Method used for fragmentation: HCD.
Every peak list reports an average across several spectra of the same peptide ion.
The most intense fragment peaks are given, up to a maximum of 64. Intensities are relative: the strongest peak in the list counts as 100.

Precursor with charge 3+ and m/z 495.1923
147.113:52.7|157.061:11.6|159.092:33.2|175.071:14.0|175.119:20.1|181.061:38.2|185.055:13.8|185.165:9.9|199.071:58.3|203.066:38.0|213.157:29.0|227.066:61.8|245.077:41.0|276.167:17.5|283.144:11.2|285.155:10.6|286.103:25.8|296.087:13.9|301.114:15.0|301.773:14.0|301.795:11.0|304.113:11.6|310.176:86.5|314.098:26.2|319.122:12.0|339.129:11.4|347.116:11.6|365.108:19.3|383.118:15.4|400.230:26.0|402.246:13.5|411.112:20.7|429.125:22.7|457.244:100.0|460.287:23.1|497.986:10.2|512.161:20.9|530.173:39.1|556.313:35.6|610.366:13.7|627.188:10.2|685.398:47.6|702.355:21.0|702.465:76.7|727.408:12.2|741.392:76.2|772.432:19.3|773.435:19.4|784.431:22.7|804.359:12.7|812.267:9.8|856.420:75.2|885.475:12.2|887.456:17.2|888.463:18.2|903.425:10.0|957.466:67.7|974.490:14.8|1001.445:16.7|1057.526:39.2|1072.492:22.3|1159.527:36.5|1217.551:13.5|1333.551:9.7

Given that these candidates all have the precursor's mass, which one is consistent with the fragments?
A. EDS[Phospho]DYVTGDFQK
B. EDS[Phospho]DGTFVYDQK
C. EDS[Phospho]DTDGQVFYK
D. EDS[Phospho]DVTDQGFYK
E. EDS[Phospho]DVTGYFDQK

Select C (EDS[Phospho]DTDGQVFYK). Matches (b and y ions) = 4 for A, 4 for B, 9 for C, 6 for D and 4 for E.

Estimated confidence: 90%
Lower-ranked matches: EDSDT[Phospho]DGQVFYK (10%)
Assignments (top candidate): [(147.113, "y1"), (227.066, "b2-H2O"), (245.077, "b2"), (285.155, "int GQV"), (301.114, "int DGQ"), (310.176, "y2"), (314.098, "b3-H3PO4"), (429.125, "b4-H3PO4"), (457.244, "y3"), (530.173, "b5-H3PO4"), (556.313, "y4"), (741.392, "y6"), (856.420, "y7"), (957.466, "y8"), (1072.492, "y9")]